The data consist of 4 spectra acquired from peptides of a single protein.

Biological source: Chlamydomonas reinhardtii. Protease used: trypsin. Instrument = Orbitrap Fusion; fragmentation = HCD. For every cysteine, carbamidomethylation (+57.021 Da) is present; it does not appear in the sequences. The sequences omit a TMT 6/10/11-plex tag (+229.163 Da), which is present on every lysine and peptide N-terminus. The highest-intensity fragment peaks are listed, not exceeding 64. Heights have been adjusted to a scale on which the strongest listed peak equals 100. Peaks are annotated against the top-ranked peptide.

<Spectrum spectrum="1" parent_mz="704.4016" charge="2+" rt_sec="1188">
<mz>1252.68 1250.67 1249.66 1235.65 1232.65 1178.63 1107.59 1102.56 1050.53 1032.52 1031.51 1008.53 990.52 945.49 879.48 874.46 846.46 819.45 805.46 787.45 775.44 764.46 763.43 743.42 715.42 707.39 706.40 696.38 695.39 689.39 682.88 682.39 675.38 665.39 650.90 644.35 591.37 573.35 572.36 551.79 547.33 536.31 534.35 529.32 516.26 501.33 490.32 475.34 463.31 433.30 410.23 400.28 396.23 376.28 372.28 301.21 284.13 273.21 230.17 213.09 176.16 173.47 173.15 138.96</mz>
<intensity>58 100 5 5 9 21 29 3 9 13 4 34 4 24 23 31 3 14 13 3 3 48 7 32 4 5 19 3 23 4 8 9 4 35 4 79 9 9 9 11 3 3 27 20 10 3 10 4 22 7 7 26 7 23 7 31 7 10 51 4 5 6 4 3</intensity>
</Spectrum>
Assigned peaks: y1+ (376.28), y2+ (463.31), y3+ (534.35), y4+ (665.39), y5+ (764.46), y6+ (879.48), y7+ (1008.53), y8+ (1107.59), b1+ (301.21), b2+ (400.28), b3+ (529.32), b4+ (644.35), b5+ (743.42), b6+ (874.46), b7+ (945.49), b8+ (1032.52), y7-H2O+ (990.52), a1+ (273.21), a2+ (372.28), a3+ (501.33), a5+ (715.42), a6+ (846.46), precursor-H2O++ (695.39), whole tag (230.17)
Assignment: AVEDVMASK, probability 0.99

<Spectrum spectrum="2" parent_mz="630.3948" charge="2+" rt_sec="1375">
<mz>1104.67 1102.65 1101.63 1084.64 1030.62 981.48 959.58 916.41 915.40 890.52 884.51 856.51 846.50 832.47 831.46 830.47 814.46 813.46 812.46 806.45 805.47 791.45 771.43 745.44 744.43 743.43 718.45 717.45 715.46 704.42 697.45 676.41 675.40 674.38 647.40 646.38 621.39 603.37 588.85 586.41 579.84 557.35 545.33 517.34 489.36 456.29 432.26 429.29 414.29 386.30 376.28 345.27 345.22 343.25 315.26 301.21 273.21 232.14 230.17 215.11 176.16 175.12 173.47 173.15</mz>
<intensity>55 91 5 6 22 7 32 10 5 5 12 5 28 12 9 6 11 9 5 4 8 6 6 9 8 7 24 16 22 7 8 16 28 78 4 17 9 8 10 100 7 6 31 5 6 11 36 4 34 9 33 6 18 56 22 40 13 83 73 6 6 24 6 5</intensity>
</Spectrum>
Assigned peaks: y1+ (376.28), y2+ (489.36), y3+ (586.41), y4+ (715.46), y5+ (846.50), y6+ (959.58), b1+ (301.21), b2+ (414.29), b3+ (545.33), b4+ (674.38), b5+ (771.43), b6+ (884.51), y4-H2O+ (697.45), a1+ (273.21), a2+ (386.30), a3+ (517.34), a4+ (646.38), a5+ (743.43), precursor-H2O++ (621.39), whole tag (230.17)
Assignment: ALMEPLK, probability 0.99

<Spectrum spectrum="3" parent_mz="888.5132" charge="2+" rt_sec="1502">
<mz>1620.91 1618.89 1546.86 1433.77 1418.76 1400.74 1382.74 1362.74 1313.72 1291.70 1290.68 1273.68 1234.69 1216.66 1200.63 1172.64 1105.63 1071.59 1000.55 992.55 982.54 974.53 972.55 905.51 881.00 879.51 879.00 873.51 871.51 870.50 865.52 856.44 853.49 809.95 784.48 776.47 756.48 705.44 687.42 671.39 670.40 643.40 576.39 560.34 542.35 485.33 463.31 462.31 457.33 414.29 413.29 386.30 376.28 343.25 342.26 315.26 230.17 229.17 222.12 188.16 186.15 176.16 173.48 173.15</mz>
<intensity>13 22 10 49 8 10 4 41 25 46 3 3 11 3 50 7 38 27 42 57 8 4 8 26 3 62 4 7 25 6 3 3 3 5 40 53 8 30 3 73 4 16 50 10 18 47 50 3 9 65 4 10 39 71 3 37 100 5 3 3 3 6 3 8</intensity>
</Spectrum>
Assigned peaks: y1+ (376.28), y2+ (463.31), y3+ (576.39), y4+ (705.44), y5+ (776.47), y6+ (905.51), y7+ (992.55), y8+ (1105.63), y9+ (1234.69), y10+ (1291.70), y11+ (1362.74), y12+ (1433.77), b1+ (343.25), b2+ (414.29), b3+ (485.33), b4+ (542.35), b5+ (671.39), b6+ (784.48), b7+ (871.51), b8+ (1000.55), b9+ (1071.59), b10+ (1200.63), b11+ (1313.72), b12+ (1400.74), y4-H2O+ (687.42), y7-H2O+ (974.53), y9-H2O+ (1216.66), y10-H2O+ (1273.68), b7-H2O+ (853.49), b8-H2O+ (982.54), b12-H2O+ (1382.74), a1+ (315.26), a2+ (386.30), a3+ (457.33), a5+ (643.40), a6+ (756.48), a8+ (972.55), a10+ (1172.64), precursor-H2O++ (879.51), whole tag (230.17)
Assignment: LAAGELSEAELSK, probability 0.99

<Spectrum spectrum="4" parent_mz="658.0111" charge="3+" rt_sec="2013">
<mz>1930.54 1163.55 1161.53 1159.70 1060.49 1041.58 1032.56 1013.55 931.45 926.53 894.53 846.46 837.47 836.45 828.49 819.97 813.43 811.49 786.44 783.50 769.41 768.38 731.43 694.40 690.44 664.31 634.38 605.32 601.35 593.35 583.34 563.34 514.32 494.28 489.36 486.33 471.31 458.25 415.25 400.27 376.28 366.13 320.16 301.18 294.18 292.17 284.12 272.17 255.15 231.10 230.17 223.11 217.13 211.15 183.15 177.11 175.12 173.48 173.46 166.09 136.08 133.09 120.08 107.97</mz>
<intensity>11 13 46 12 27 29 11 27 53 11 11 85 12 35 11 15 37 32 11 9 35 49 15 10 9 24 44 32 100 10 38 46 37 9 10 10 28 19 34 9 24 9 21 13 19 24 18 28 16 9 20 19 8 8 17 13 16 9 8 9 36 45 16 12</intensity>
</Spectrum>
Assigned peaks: y1+ (175.12), y2+ (272.17), y3+ (458.25), y4+ (605.32), y5+ (768.38), y6+ (931.45), y7+ (1060.49), y8+ (1161.53), b2+ (415.25), b3+ (514.32), b4+ (601.35), b6+ (811.49), b8+ (1041.58), y2-NH3+ (255.15), b4-H2O+ (583.34), b7-H2O+ (894.53), a3+ (486.33), internal-PL-CO (183.15), internal-PL (211.15), internal-TE (231.10), immonium F (120.08), immonium Y (136.08), whole tag (230.17)
Assignment: GQVSPLTEYYFWPR, probability 0.99

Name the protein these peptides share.
30S ribosomal protein 3, chloroplastic (CHLRE_02g083950v5, A8I8A3).

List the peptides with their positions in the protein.
AVEDVMASK (105-113), LAAGELSEAELSK (114-126), ALMEPLK (162-168), GQVSPLTEYYFWPR (225-238).

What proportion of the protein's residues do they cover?
Residue count: 43 covered of 298 total (14%).